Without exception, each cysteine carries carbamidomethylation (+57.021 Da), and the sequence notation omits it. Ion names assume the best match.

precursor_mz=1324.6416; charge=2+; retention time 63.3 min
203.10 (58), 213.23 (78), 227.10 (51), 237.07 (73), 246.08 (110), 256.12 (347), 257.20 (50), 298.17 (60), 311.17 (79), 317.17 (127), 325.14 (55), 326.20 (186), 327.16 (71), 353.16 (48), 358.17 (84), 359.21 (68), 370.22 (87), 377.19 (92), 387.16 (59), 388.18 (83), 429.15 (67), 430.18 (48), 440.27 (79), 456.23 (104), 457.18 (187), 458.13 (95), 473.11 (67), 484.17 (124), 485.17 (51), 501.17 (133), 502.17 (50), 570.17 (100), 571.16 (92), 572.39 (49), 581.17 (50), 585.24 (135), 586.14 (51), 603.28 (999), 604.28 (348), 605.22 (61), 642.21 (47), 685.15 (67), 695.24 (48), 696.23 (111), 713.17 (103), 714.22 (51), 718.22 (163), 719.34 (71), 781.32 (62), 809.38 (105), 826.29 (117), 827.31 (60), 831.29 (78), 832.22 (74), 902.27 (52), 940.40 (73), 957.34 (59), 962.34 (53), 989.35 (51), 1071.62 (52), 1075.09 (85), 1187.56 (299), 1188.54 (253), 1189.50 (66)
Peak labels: 603.28 (y5), 604.28 (y5 13C), 256.12 (b3), 1187.56 (y11), 1188.54 (y11 13C), 718.22 (y6), 585.24 (y5-H2O), 501.17 (b5), 484.17 (b5-NH3), 826.29 (b8), 696.23 (b7-NH3), 246.08 (y2), 809.38 (b8-NH3), 713.17 (b7), 570.17 (a6), 377.19 (y3), 831.29 (y7), 940.40 (b9-NH3), 719.34 (y6 13C), 473.11 (a5), 827.31 (b8 13C), 387.16 (b4), 957.34 (b9), 902.27 (y8), 989.35 (y9), 485.17 (b5-NH3 13C), 714.22 (b7 13C), 581.17 (b6-NH3), 502.17 (b5 13C), 695.24 (b7-H2O)
Candidate: ALAMNPDIMLFDEPTSALDPEMVK
Chance of being right: 0.99
Formula: C116H186N26O38S3 | Monoisotopic mass: 2647.2583 Da | Intensity explained: 63% | Cleavages seen: 14 of 23 | From protein: Arginine transport ATP-binding protein ArtM (artM, P54537) | Taxon: Bacillus subtilis | Residues whose order the peaks leave open: A1-A3, P6-D7, L10-E13, P14-T15, P20-E21, V23-K24

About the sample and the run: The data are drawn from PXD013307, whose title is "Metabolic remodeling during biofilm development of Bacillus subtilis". Organism(s): Bacillus subtilis subsp. subtilis NCIB 3610 = ATCC 6051 = DSM 10. Experimental condition: strain: NCIB 3610; material: pellicle biofilm cells; time: 28 h. The protease here was trypsin. Fragmented using HCD. Fragments were measured at unit resolution, so match them within 0.5 m/z.